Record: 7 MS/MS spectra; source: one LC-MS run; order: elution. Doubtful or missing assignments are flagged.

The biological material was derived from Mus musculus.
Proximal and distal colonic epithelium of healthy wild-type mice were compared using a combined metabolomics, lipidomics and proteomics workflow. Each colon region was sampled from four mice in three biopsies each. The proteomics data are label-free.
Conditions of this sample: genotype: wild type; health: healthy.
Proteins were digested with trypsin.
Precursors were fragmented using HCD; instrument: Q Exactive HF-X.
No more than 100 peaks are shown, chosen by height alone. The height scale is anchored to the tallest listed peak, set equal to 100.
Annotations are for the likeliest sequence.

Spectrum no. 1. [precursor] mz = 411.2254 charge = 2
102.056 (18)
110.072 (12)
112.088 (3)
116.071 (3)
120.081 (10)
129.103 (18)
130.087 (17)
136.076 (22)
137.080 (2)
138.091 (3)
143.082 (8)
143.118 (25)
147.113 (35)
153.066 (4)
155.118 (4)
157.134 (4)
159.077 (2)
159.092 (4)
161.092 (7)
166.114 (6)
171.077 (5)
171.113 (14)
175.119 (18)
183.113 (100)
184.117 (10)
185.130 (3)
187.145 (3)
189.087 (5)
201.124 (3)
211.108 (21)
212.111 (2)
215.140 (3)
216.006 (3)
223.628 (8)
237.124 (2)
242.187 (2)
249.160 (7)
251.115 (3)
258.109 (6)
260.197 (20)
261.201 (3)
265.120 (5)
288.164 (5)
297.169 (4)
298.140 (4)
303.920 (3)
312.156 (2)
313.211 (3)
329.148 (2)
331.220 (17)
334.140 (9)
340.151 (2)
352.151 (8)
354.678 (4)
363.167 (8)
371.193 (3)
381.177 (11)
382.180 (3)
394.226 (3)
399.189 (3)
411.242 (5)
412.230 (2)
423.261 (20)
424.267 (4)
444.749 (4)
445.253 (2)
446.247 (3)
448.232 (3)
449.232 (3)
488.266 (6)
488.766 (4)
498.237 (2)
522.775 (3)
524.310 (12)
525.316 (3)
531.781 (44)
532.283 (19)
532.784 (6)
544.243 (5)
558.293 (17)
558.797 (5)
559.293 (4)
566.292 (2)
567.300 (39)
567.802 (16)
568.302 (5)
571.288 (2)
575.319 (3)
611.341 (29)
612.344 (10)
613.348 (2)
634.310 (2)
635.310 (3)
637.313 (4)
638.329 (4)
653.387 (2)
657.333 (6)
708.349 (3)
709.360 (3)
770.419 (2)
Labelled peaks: 183.113 (a2), 147.113 (y1), 611.341 (y5), 136.076 (imm Y), 211.108 (b2), 423.261 (y3), 260.197 (y2), 129.103 (y1-H2O), 130.087 (y1-NH3), 524.310 (y4), 381.177 (b4-H2O), 184.117 (a2 isotope), 612.344 (y5 isotope), 334.140 (int(STY-H2O)), 352.151 (int(STY)), 544.243 (b5-H2O), 424.267 (y3 isotope), 297.169 (y5-H2O++), 298.140 (b3), 525.316 (y4 isotope), 371.193 (a4), 261.201 (y2 isotope), 399.189 (b4), 382.180 (b4-H2O isotope), 137.080 (imm Y isotope), 613.348 (y5 2nd isotope), 242.187 (y2-H2O), 212.111 (b2 isotope)
ID: E[Dehydrated]VSTYIK
ID confidence: 55%
Alternatives: EVS[Dehydrated]TYIK (prob. 35%)
The fragments leave the site open.
Observed mass: 820.436 Da

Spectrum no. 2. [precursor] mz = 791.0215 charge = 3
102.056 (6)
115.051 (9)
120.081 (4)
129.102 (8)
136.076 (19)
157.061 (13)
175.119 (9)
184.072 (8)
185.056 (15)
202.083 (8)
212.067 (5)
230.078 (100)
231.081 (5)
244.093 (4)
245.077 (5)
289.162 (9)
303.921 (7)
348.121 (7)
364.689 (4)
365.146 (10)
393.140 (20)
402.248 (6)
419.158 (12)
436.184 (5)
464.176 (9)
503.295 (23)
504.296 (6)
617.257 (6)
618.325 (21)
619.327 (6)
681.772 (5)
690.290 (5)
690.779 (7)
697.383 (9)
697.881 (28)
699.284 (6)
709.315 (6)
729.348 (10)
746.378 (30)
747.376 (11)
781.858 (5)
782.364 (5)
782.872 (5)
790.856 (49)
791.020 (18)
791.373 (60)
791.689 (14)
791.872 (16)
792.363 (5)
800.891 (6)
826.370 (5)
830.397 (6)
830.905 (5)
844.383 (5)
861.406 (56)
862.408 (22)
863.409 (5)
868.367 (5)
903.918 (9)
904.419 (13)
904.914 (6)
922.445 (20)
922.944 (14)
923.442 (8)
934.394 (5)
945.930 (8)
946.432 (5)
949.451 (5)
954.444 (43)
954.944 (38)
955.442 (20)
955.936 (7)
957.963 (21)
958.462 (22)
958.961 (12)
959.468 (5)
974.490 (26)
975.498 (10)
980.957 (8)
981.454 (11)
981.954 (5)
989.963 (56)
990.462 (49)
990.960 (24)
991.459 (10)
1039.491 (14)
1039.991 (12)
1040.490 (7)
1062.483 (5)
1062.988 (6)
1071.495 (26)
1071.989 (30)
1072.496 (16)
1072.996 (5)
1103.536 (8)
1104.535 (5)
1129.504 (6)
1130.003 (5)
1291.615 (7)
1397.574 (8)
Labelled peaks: 230.078 (b2), 861.406 (y7), 989.963 (y17++), 990.462 (y17++ isotope), 954.444 (y16++), 954.944 (y16++ isotope), 1071.989 (y18++ isotope), 746.378 (y6), 1071.495 (y18++), 974.490 (y8), 990.960 (y17++ 2nd isotope), 503.295 (y4), 958.462 (y17-CH4SO++ isotope), 862.408 (y7 isotope), 957.963 (y17-CH4SO++), 618.325 (y5), 955.442 (y16++ 2nd isotope), 393.140 (b3), 922.445 (y16-CH4SO++), 136.076 (imm Y), 791.020 (precursor+++), 1072.496 (y18++ 2nd isotope), 1039.491 (y18-CH4SO++), 922.944 (y16-CH4SO++ isotope), 904.419 (y15++ isotope), 1039.991 (y18-CH4SO++ isotope), 958.961 (y17-CH4SO++ 2nd isotope), 981.454 (y17-NH3++), 747.376 (y6 isotope), 365.146 (a3), 975.498 (y8 isotope), 991.459 (y17++ 3rd isotope), 729.348 (y6-NH3), 464.176 (b4), 903.918 (y15++), 289.162 (y2), 175.119 (y1), 1397.574 (b12), 923.442 (y16-CH4SO++ 2nd isotope), 1103.536 (y9), 202.083 (a2), 980.957 (y17-H2O++), 945.930 (y16-NH3++), 690.779 (b12-NH3++), 955.936 (y16++ 3rd isotope), 1040.490 (y18-CH4SO++ 2nd isotope), 1291.615 (y11), 102.056 (imm E), 830.397 (y14++), 699.284 (b12++), 619.327 (y5 isotope), 904.914 (y15++ 2nd isotope), 402.248 (y3), 1062.988 (y18-H2O++ isotope), 504.296 (y4 isotope), 844.383 (y7-NH3), 212.067 (b2-H2O), 981.954 (y17-NH3++ isotope), 868.367 (b7), 830.905 (y14++ isotope), 1072.996 (y18++ 3rd isotope), 231.081 (b2 isotope), 863.409 (y7 2nd isotope), 436.184 (a4), 959.468 (y17-CH4SO++ 3rd isotope), 1062.483 (y18-H2O++), 946.432 (y16-NH3++ isotope), 1104.535 (y9 isotope), 364.689 (y6-H2O++), 244.093 (int(DQ))
ID: NN[Deamidated]YATM[Oxidation]RPDSTEIDQDTINR
ID confidence: 90%
Alternatives: N[Deamidated]NYATM[Oxidation]RPDSTEIDQDTINR (prob. 10%)
The fragments leave the site open.
Monoisotopic mass: 2370.0394 Da
Observed mass: 2370.043 Da

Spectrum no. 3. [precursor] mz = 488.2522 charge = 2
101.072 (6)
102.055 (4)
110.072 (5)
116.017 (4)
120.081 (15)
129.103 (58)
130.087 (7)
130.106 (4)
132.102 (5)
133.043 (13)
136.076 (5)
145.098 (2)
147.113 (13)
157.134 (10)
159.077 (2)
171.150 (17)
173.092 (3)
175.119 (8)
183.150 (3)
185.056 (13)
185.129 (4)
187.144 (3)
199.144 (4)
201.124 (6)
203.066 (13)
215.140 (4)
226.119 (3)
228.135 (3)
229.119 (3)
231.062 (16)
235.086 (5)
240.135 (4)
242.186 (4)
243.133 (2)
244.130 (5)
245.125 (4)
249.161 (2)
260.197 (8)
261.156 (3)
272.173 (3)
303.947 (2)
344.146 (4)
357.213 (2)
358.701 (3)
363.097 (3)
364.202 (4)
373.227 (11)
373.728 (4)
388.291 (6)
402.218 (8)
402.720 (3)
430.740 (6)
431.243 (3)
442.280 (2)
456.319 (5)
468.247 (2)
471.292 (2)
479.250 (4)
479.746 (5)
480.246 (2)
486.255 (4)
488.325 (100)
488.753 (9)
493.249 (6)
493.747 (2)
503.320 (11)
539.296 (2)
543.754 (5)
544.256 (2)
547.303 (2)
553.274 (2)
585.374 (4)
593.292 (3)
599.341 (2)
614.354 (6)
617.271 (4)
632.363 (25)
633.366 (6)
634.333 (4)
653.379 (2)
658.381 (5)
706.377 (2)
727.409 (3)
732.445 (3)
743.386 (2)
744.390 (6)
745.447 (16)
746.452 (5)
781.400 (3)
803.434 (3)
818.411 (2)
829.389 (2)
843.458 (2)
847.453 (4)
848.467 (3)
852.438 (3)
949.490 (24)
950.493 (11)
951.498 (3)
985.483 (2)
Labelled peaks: 129.103 (y1-H2O), 632.363 (y5), 231.062 (b2), 745.447 (y6), 147.113 (y1), 203.066 (a2), 503.320 (y4), 373.227 (y6++), 260.197 (y2), 130.087 (y1-NH3), 388.291 (y3), 633.366 (y5 isotope), 614.354 (y5-H2O), 430.740 (y7++), 746.452 (y6 isotope), 486.255 (int(LEDK)), 479.250 (precursor-H2O++), 344.146 (b3), 242.186 (y2-H2O), 373.728 (y6++ isotope), 102.055 (imm E), 130.106 (y1-H2O isotope), 431.243 (y7++ isotope), 357.213 (int(DKL)), 829.389 (b7)
ID: DDLEDKLK
ID confidence: 99%
Monoisotopic mass: 974.4920 Da
Observed mass: 974.490 Da

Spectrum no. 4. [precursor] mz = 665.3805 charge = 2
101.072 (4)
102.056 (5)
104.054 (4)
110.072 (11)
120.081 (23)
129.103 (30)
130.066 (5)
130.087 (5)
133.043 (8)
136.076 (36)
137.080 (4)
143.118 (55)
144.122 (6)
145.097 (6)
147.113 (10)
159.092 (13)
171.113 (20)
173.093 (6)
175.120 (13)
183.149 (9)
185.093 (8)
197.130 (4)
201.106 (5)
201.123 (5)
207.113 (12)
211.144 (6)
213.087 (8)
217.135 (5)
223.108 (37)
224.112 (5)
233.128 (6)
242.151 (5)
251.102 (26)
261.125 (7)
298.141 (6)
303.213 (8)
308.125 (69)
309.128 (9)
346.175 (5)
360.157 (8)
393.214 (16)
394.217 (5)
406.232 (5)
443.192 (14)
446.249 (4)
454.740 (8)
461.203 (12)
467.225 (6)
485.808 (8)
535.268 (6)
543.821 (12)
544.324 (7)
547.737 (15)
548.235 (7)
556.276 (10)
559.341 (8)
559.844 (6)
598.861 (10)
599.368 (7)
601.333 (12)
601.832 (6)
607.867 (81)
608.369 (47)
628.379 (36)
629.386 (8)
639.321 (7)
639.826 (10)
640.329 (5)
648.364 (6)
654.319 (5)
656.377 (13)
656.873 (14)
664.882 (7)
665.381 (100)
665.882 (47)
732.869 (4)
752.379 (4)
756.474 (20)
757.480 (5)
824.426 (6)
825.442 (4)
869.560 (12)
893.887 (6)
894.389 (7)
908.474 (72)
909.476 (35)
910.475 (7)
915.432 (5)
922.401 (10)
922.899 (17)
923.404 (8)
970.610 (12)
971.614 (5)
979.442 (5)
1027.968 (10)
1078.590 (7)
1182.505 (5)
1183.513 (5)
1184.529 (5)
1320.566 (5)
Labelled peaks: 665.381 (precursor++), 607.867 (y10++), 665.882 (precursor++ isotope), 608.369 (y10++ isotope), 628.379 (y5), 129.103 (y1-H2O), 120.081 (imm F), 756.474 (y6), 656.873 (precursor-NH3++), 443.192 (b4-H2O), 656.377 (precursor-H2O++), 970.610 (y8), 461.203 (b4), 869.560 (y7), 556.276 (b5-H2O), 147.113 (y1), 598.861 (y10-H2O++), 303.213 (y2), 185.093 (a2), 485.808 (y8++), 559.341 (y9++), 360.157 (b3), 629.386 (y5 isotope), 213.087 (b2), 559.844 (y9++ isotope), 346.175 (int(PFT)), 757.480 (y6 isotope), 130.087 (y1-NH3), 971.614 (y8 isotope)
ID: DPFTIKPLDRK
ID confidence: 99%
Monoisotopic mass: 1328.7452 Da
Observed mass: 1328.746 Da

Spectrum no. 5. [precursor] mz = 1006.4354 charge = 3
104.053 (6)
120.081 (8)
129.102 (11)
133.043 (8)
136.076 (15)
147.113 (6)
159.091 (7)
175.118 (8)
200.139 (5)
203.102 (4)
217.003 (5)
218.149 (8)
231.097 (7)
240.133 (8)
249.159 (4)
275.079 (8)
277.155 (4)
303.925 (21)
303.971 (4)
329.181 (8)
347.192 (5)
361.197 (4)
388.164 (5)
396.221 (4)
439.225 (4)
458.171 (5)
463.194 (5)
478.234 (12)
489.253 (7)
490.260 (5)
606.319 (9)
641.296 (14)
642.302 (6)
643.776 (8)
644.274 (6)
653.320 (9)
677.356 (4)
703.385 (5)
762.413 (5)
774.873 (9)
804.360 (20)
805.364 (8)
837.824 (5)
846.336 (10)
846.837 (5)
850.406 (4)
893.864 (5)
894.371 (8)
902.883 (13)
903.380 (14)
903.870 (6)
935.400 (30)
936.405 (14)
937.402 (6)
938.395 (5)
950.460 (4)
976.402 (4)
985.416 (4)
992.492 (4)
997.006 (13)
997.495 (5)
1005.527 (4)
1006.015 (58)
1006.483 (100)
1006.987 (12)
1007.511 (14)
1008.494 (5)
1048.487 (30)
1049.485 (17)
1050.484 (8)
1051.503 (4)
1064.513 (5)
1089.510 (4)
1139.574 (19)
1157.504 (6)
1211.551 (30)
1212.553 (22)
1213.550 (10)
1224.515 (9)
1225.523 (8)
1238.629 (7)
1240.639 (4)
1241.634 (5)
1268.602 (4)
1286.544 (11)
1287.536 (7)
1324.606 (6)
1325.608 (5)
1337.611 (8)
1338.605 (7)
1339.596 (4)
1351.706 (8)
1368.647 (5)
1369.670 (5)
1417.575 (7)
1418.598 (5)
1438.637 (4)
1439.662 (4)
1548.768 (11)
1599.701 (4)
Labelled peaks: 935.400 (y7), 1048.487 (y8), 1211.551 (y9), 1212.553 (y9 isotope), 804.360 (y6), 1049.485 (y8 isotope), 136.076 (imm Y), 641.296 (y5), 903.380 (b17++ isotope), 936.405 (y7 isotope), 902.883 (b17++), 478.234 (y4), 1286.544 (b13), 129.102 (y1-H2O), 846.336 (b16++), 1213.550 (y9 2nd isotope), 653.320 (b6), 1050.484 (y8 2nd isotope), 643.776 (b13++), 805.364 (y6 isotope), 133.043 (imm C(cam)), 218.149 (y2), 894.371 (b17-NH3++), 275.079 (int(C[Carbamidomethyl]N)), 329.181 (y3-H2O), 231.097 (b2), 1417.575 (b14), 104.053 (imm M), 1157.504 (b12), 937.402 (y7 2nd isotope), 642.302 (y5 isotope), 147.113 (y1), 644.274 (b13++ isotope), 893.864 (b17-H2O++), 347.192 (y3), 388.164 (int(C[Carbamidomethyl]NL)), 837.824 (b16-NH3++), 200.139 (y2-H2O), 458.171 (int(MYY)), 846.837 (b16++ isotope), 277.155 (int(LY)), 203.102 (a2), 249.159 (int(LY-CO)), 850.406 (b9-H2O)
ID: TEATHIGGTSSDEMC[Carbamidomethyl]NLYIMYYMEAK selected as M+2
ID confidence: 65%
Alternatives: TEATHIGGTSSDEMC[Carbamidomethyl]N[Deamidated]LYIMYYMEAK selected as M+1 (prob. 30%)
The extra dalton could be deamidation or an isotope peak.
Observed mass: 3016.284 Da (M+2 peak)

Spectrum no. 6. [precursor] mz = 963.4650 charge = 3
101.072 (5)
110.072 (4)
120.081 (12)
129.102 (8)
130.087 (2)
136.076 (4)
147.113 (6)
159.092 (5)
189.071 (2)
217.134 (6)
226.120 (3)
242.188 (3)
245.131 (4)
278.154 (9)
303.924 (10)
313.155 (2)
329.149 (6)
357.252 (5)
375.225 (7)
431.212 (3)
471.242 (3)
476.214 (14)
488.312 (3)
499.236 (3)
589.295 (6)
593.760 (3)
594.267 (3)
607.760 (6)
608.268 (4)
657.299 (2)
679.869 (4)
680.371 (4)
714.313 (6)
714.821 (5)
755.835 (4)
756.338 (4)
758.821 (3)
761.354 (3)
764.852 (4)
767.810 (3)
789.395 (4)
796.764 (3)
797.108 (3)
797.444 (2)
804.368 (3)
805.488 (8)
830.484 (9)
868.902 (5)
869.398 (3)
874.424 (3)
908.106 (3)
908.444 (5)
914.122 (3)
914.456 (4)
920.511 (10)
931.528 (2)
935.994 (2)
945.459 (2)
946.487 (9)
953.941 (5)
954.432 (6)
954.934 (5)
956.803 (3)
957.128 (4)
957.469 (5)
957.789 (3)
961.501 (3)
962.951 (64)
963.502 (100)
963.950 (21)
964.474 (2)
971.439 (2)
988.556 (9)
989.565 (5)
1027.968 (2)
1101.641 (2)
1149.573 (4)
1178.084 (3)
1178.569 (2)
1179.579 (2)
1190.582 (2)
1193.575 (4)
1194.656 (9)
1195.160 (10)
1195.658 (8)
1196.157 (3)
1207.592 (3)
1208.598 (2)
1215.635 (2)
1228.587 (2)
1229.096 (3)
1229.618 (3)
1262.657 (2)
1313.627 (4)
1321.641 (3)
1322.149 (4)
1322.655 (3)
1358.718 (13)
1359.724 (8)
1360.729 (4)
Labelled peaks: 1358.718 (y12), 120.081 (imm F), 988.556 (y9), 1359.724 (y12 isotope), 129.102 (y1-H2O), 607.760 (b10++), 147.113 (y1), 217.134 (a2), 714.313 (b12++), 159.092 (imm W), 357.252 (y3), 714.821 (b12++ isotope), 989.565 (y9 isotope), 680.371 (y12++ isotope), 245.131 (b2), 110.072 (imm H), 1360.729 (y12 2nd isotope), 756.338 (b13-NH3++), 679.869 (y12++), 1322.149 (y23++ isotope), 755.835 (b13-H2O++), 764.852 (b13++), 1322.655 (y23++ 2nd isotope), 1321.641 (y23++), 804.368 (b14-H2O++), 1229.096 (y22++ isotope), 956.803 (precursor-H2O+++), 1178.084 (y21++), 242.188 (y2-H2O), 499.236 (int(PWTN)), 431.212 (b3), 313.155 (int(NTP)), 1101.641 (y10), 130.087 (y1-NH3), 1228.587 (y22++), 931.528 (y8), 657.299 (b11++)
ID: FPWTNENMGHVNTPC[Carbamidomethyl]IGSLLC[Carbamidomethyl]TPIK selected as M+2
ID confidence: 99%
Monoisotopic mass: 2885.3663 Da
Observed mass: 2887.373 Da (M+2 peak)

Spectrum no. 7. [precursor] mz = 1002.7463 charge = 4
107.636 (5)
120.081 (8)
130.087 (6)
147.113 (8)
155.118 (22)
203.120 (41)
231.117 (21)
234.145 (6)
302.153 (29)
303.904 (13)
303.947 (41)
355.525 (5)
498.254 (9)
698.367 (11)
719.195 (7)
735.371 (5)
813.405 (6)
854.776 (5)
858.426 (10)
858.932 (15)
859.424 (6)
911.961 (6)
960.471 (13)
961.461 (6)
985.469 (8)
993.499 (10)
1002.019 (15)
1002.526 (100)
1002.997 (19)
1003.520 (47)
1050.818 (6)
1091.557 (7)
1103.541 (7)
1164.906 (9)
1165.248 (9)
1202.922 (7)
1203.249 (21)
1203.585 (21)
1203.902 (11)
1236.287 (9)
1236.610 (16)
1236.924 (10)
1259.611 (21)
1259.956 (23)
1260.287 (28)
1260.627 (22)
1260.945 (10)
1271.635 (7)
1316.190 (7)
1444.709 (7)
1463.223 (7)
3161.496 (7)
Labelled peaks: 203.120 (a2), 302.153 (b3), 1260.287 (y35+++ 2nd isotope), 1259.956 (y35+++ isotope), 1260.627 (y35+++ 3rd isotope), 231.117 (b2), 1203.249 (y33+++ isotope), 1203.585 (y33+++ 2nd isotope), 1259.611 (y35+++), 960.471 (y8), 698.367 (y6), 858.426 (b9), 498.254 (y4), 120.081 (imm F), 147.113 (y1), 1202.922 (y33+++), 1463.223 (y26++), 234.145 (y2), 813.405 (y7), 859.424 (b9 isotope), 130.087 (y1-NH3)
ID: VMAVDALASSHPLSSPADEIKTPDQIMELFDSITYSK selected as M+1
ID confidence: 70%
Alternatives: VMAVDALASSHPLSSPADEIKTPDQ[Deamidated]IMELFDSITYSK (prob. 15%)
The extra dalton could be deamidation or an isotope peak.
Observed mass: 4006.956 Da (M+1 peak)